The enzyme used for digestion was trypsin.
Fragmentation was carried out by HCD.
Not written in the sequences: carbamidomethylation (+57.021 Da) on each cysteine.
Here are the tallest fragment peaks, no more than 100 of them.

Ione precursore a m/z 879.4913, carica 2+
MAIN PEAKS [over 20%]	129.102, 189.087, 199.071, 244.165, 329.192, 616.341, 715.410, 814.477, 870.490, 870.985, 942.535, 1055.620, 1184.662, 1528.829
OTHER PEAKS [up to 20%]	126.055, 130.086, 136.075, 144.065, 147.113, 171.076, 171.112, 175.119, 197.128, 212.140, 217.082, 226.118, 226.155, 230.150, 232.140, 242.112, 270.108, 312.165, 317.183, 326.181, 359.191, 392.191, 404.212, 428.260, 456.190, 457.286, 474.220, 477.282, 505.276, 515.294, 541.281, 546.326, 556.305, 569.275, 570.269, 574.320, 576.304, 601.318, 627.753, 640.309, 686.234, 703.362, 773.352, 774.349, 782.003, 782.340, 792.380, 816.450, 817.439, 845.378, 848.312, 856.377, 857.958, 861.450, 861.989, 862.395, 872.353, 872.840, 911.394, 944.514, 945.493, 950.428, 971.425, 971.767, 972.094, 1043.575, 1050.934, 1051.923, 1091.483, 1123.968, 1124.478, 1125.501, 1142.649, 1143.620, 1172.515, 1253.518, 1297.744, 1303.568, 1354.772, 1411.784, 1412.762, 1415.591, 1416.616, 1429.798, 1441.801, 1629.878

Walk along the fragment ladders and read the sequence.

Since the precursor at m/z 879.4913 has charge 2+, its neutral mass is 1756.968 Da.

Reading from the C-terminal end, the y series starts at water plus a proton (19.018):
y1 175.119: +156.101 = R
y2 232.140: +57.021 = G
y3 329.192: +97.052 = P
y4 428.260: +99.068 = V
y5 515.294: +87.034 = S
y6 616.341: +101.047 = T
y7 715.410: +99.069 = V
y8 814.477: +99.067 = V
y9 942.535: +128.058 = Q
y10 1055.620: +113.085 = L/I
y11 1184.662: +129.042 = E
y12 1297.744: +113.082 = L/I
y13 1354.772: +57.028 = G
y14 1441.801: +87.029 = S
y15 1528.829: +87.028 = S
y16 1629.878: +101.049 = T
Remaining mass between the last y ion and MH+: 128.10 = K

In the b series, reading runs from the N-terminus and begins at a proton (1.007):
b2 230.150: +229.143 = a mass that would fit K + T
b3 317.183: +87.033 = S
b4 404.212: +87.029 = S
b6 574.320: +170.108 = a mass that would fit A + V, or G + L/I
b7 703.362: +129.042 = E
b8 816.450: +113.088 = L/I
b9 944.514: +128.064 = Q
b10 1043.575: +99.061 = V
b11 1142.649: +99.074 = V
b ion 1429.798: +287.149 = a mass that would fit M + R
Step from the final b ion to the whole peptide (MH+ - H2O): 310.17 = a stretch of undetermined residues

So the match is KTSSGLELQVVTSVPGR, and its mass works out to 1756.968 Da. The steps do not tell L from I, so the letters chosen there are not shown by the ladders.

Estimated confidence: 99%
Fragment assignments:
- 171.08: int. TS-H2O
- 171.11: int. GL
- 175.12: y1+
- 189.09: int. TS
- 197.13: int. VP
- 212.14: b2-H2O+
- 230.15: b2+
- 232.14: y2+
- 312.17: y3-NH3+
- 317.18: b3+
- 329.19: y3+
- 404.21: b4+
- 428.26: y4+
- 515.29: y5+
- 546.33: a6+
- 556.31: b6-H2O+
- 574.32: b6+
- 616.34: y6+
- 703.36: b7+
- 715.41: y7+
- 814.48: y8+
- 816.45: b8+
- 870.49: precursor-H2O++
- 870.99: precursor-NH3++
- 942.54: y9+
- 944.51: b9+
- 1043.58: b10+
- 1055.62: y10+
- 1142.65: b11+
- 1184.66: y11+
- 1297.74: y12+
- 1354.77: y13+
- 1411.78: b14-H2O+
- 1412.76: b14-NH3+
- 1429.80: b14+
- 1441.80: y14+
- 1528.83: y15+
- 1629.88: y16+